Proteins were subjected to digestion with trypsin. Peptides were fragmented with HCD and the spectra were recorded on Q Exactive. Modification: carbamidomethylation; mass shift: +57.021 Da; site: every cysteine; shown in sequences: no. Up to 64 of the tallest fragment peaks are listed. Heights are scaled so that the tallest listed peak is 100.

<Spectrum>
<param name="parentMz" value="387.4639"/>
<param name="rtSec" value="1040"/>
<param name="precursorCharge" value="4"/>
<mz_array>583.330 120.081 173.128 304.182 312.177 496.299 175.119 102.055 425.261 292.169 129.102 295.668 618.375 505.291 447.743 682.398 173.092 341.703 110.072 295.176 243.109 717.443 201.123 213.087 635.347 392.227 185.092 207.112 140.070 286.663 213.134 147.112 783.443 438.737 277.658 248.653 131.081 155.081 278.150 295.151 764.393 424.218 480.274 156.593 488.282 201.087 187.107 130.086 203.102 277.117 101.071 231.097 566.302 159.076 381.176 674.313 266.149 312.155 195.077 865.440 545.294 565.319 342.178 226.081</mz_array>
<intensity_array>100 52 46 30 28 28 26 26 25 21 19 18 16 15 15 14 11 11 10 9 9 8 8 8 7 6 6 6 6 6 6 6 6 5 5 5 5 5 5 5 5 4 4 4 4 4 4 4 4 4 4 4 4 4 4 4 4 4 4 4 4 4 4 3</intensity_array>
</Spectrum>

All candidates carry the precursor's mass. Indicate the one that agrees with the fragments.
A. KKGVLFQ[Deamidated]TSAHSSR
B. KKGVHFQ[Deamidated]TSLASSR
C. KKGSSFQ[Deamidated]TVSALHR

C, KKGSSFQ[Deamidated]TVSALHR. The counts of b and y ions that match are 2 for A, 2 for B and 18 for C.

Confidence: 0.98
Interpreted peaks: 175.12 = y1+; 312.18 = y2+; 156.59 = y2++; 425.26 = y3+; 213.13 = y3++; 496.30 = y4+; 248.65 = y4++; 583.33 = y5+; 292.17 = y5++; 682.40 = y6+; 341.70 = y6++; 783.44 = y7+; 392.23 = y7++; 129.10 = b2++; 488.28 = b5+; 635.35 = b6+; 764.39 = b7+; 865.44 = b8+; 295.15 = y2-NH3+; 565.32 = y5-H2O+; 566.30 = y5-NH3+; 447.74 = y8-H2O++; 424.22 = b8-H2O++; 131.08 = internal SA-CO; 159.08 = internal SA; 173.13 = internal TV-CO; 187.11 = internal VS; 201.12 = internal TV; 203.10 = internal Q[Deamidated]T-CO; 213.09 = internal Q[Deamidated]T-H2O; 231.10 = internal Q[Deamidated]T; 277.12 = internal FQ[Deamidated]; 110.07 = imm H; 120.08 = imm F